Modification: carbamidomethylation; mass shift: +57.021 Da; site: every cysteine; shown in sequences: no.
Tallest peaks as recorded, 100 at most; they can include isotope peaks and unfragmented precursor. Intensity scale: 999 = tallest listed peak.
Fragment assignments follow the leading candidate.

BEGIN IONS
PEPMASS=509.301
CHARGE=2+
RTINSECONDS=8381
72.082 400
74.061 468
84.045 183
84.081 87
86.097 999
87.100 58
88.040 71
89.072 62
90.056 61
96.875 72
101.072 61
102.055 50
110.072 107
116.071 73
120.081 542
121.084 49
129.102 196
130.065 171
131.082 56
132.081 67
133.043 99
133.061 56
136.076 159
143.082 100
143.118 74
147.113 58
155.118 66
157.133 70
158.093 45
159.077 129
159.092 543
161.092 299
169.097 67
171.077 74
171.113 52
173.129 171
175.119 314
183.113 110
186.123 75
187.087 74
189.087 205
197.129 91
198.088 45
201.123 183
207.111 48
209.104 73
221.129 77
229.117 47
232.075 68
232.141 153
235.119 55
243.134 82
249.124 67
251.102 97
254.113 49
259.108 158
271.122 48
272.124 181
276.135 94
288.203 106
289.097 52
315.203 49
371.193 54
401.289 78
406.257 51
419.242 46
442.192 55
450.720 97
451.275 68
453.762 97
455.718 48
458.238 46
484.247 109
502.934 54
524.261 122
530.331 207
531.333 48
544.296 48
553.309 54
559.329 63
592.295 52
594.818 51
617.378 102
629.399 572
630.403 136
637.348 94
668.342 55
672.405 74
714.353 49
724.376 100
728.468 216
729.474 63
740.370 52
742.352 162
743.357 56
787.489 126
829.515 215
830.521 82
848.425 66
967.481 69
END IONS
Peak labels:
imm. L/I: 86.097
y5: 629.399
a1: 74.061
imm. V: 72.082
y1: 175.119
a2: 161.092
y6: 728.468
y7: 829.515
y4: 530.331
b2: 189.087
imm. E-H2O: 84.045
b3-H2O: 272.124
y5 iso1: 630.403
y2: 288.203
y7 iso1: 830.521
y3: 401.289
b2-H2O: 171.077
y6 iso1: 729.474
imm. L/I iso1: 87.100
b4-H2O: 371.193
y7-H2O^2: 406.257
imm. E: 102.055
y5^2: 315.203
y4 iso1: 531.333
y1-NH3: 158.093
Candidates, best first:
1. TSTVVELLR: 99%
PTMs: none
Calculated monoisotopic mass: 1016.5866 Da
Intensity explained: 42%
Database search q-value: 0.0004
Observed mass: 1016.587 Da
Order not shown by the fragments: T1-S2

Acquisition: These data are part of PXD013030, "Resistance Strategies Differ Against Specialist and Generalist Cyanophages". Conditions of this sample: organism: Synechococcus; treatment: cyanophage infection. The proteins had been digested by trypsin. Precursors were fragmented using HCD; instrument: Q Exactive.